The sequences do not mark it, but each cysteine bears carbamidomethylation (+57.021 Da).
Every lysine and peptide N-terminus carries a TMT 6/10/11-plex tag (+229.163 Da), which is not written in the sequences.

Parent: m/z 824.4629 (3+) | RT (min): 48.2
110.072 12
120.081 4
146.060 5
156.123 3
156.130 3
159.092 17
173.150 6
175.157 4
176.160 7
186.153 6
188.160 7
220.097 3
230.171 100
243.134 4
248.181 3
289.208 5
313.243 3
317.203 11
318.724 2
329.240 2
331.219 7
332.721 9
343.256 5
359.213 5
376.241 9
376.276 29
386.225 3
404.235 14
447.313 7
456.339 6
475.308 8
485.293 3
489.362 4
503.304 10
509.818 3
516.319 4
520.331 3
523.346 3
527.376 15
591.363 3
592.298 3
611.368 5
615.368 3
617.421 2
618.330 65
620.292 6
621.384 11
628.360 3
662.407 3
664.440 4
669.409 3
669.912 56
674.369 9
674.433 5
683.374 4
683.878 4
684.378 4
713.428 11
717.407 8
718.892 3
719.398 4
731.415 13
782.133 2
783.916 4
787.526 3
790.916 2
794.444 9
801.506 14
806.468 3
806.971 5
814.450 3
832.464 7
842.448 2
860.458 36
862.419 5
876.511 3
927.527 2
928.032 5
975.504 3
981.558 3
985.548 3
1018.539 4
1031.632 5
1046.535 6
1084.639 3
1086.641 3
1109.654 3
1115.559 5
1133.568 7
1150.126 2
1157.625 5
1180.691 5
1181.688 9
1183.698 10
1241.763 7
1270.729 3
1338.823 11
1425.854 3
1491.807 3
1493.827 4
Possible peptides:
1) SSVDLEWSPPLKD[Dehydrated]GGSK 85%
2) none of these 15%
Modified residues: dehydration on D13 | Intensity explained: 62% | Species: Mus musculus | Neutral mass: 2470.367 Da
Peak identities: [(230.171, "whole tag"), (618.330, "b4+"), (669.912, "y9++"), (860.458, "b6+"), (376.276, "y1+"), (159.092, "imm(W)"), (404.235, "b2+"), (731.415, "b5+"), (317.203, "b1+"), (1338.823, "y9+"), (713.428, "y10++"), (621.384, "y8++"), (503.304, "b3+"), (376.241, "a2+"), (674.369, "y5+"), (475.308, "a3+"), (1241.763, "y8+"), (1133.568, "b8+"), (832.464, "a6+"), (1046.535, "b7+"), (806.971, "y11++ 13C"), (1031.632, "y6+"), (289.208, "a1+"), (928.032, "y13++ 13C"), (1115.559, "b8-H2O+"), (243.134, "int. LE"), (516.319, "y6++"), (1018.539, "a7+"), (1425.854, "y10+"), (386.225, "b2-H2O+"), (806.468, "y11++"), (520.331, "y3+"), (485.293, "b3-H2O+"), (927.527, "y13++"), (842.448, "b6-H2O+")]

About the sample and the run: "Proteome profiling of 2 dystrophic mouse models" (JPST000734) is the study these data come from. Derived from Mus musculus. Experimental condition: strain: C57BL/6 background; material: tibialis anterior muscle; health: mixed: healthy and Duchenne muscular dystrophy models; time: 16 weeks of age; multiplexed genotypes: wild type, mdx, mdx52 (3 mice each); fraction: IEF fraction 53. Cleavage enzyme: trypsin. These are HCD spectra acquired on Q Exactive.